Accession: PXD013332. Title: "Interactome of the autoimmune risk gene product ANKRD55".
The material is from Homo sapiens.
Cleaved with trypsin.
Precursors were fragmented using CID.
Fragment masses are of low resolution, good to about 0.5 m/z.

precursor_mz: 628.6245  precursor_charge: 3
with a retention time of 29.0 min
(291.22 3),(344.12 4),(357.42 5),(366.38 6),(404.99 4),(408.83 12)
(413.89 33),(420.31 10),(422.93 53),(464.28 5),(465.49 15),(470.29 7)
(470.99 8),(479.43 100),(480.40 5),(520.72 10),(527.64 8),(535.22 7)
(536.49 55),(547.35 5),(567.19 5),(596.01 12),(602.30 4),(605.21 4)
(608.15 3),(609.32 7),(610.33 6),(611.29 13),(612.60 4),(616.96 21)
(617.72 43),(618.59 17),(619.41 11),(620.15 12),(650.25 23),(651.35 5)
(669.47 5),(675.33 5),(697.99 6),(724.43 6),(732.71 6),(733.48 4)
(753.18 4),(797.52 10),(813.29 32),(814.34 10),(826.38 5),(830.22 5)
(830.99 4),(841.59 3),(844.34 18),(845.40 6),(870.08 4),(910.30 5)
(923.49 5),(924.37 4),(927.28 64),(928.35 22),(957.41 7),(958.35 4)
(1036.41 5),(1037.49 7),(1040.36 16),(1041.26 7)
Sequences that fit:
  SHHQGPSIINYDDESGK, probability 0.99
PTMs: none
Mass error: +3.8 ppm
Cleavages seen: 9 of 16
From protein: Ankyrin repeat domain-containing protein 55 (ANKRD55, Q3KP44)
Residues: 216-232
Species: Homo sapiens
Fragment ions: 479.43 [b9^2] | 927.28 [y8] | 536.49 [b10^2] | 422.93 [b8^2] | 617.72 [b11^2] | 413.89 [b8-H2O^2] | 813.29 [y7] | 650.25 [y6] | 928.35 [y8 M+1] | 844.34 [b8] | 1040.36 [y9] | 814.34 [y7 M+1] | 520.72 [y9^2] | 797.52 [b14^2] | 420.31 [y4] | 957.41 [b9] | 1041.26 [y9 M+1] | 535.22 [y5] | 845.40 [b8 M+1] | 697.99 [y13^2] | 675.33 [b12^2] | 464.28 [y8^2] | 651.35 [y6 M+1] | 826.38 [b8-H2O] | 910.30 [y8-NH3] | 669.47 [y12^2] | 344.12 [b3-H2O] | 958.35 [b9 M+1] | 291.22 [y3]